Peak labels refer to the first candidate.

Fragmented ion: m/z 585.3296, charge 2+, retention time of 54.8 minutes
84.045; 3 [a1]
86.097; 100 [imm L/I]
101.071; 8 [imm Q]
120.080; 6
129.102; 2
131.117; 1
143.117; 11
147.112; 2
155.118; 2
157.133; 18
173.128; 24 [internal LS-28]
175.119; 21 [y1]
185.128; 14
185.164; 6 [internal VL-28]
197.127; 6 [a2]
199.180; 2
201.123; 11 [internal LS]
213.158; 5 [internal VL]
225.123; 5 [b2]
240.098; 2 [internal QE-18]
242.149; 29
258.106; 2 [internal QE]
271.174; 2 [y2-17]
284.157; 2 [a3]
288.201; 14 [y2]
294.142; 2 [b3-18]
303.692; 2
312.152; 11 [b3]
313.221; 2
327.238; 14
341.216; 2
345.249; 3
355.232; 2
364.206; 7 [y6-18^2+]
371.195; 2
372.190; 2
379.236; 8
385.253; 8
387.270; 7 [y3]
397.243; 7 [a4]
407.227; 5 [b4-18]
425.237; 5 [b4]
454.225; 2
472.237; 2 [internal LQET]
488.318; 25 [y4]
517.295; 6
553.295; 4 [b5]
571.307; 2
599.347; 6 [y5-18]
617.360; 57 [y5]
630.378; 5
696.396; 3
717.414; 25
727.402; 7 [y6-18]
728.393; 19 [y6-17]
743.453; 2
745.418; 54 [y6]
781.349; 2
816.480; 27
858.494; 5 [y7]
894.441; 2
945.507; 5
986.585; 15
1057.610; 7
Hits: {"[Gln->pyro-Glu]-QLSLQETVLR": "firm, 99%"}
Formula: C51H88N14O17
Mass error: -0.5 ppm
Protein: Small ribosomal subunit protein bS6 (rpsF, A0A9R0UG69)
Residues: 72-81
Neutral mass: 1168.645 Da
Order taken from the database: Q1-L2
Probable co-eluting peptide: LAGIVSIGDVVK/2 at m/z 585.86, with 147.112 -> y1, 185.128 -> b2, 242.149 -> b3, 345.249 -> y3, 355.232 -> b4, 517.295 -> y5, 630.378 -> y6, 717.414 -> y7, 816.480 -> y8, 986.585 -> y10

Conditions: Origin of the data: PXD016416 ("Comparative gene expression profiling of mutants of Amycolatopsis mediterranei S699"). Source organism: Amycolatopsis mediterranei S699. Proteome profiling compares wild type Amycolatopsis mediterranei S699 with the mutant DCO#34, which produces 24-desmethylrifamycin B, at 42 h and 96 h of growth to study how rifamycin and its analog are made. A strain that does not produce the analog serves as negative control. Conditions of this sample: material: cells. Enzymatic digestion was performed using trypsin. The instrument in this experiment was Q Exactive.